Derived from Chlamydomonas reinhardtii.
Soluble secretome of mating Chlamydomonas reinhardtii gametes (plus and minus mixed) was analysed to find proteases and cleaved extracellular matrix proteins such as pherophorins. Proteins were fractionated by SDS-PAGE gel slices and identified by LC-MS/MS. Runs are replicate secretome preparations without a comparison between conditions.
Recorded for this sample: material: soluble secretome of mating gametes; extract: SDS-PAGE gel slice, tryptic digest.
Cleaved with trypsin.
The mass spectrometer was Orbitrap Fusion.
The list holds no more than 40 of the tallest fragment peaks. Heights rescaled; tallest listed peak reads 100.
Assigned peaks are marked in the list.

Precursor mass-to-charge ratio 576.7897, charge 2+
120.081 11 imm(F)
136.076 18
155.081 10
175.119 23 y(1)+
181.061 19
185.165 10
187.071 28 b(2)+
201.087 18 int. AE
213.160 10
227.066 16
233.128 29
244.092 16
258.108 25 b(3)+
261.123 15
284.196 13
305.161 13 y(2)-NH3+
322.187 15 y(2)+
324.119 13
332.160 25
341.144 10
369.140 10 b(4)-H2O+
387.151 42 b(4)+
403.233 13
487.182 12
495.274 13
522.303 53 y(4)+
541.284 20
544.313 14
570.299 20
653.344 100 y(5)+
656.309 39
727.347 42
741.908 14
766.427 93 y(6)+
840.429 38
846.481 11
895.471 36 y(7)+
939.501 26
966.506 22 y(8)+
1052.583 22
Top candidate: ADAEIMTVFR 0.99
PTMs: none; Formula: C50H81N13O16S; Monoisotopic mass: 1151.5645 Da; Precursor mass error: +0.3 ppm; Matched intensity: 50%; Backbone bonds with an ion: 7 of 9; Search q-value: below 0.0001; Protein: Protein disulfide-isomerase (PDI, O48949)
Further peaks fit a co-eluting peptide: QDPYAVLVLADQTHR/3 at m/z 575.97, with b(2)+ 244.092, b(3)+ 341.144, y(4)+ 541.284, y(5)+ 656.309, y(6)+ 727.347, y(7)+ 840.429, y(8)+ 939.501, y(9)+ 1052.583